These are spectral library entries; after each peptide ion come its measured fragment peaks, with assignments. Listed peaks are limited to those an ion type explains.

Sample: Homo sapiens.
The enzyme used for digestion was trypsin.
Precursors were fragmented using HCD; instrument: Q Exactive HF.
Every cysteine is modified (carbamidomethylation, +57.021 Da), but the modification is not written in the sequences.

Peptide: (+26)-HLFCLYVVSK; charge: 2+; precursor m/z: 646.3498
BEGIN PEAKS
(120.080, 31) <Imm-F>
(129.102, 71) <y1-H2O>
(130.086, 35) <y1-NH3>
(133.043, 8) <Imm-C(cam)>
(136.075, 100) <Imm-Y>
(136.087, 61) <a1>
(147.112, 49) <y1>
(159.113, 6) <internal-VS-CO>
(164.081, 77) <b1>
(187.108, 7) <internal-VS>
(216.134, 16) <y2-H2O>
(234.145, 57) <y2>
(249.171, 21) <a2>
(274.121, 7) <internal-CL>
(277.166, 50) <b2>
(308.106, 9) <internal-FC>
(333.212, 15) <y3>
(421.189, 16) <internal-LFC>
(424.233, 32) <b3>
(437.184, 11) <internal-CLY>
(556.266, 8) <a4>
(584.263, 57) <b4>
(669.354, 18) <a5>
(697.347, 68) <b5>
(832.415, 21) <a6>
(860.410, 68) <b6>
(931.483, 8) <a7>
(959.478, 16) <b7>
END PEAKS
Probability: 90%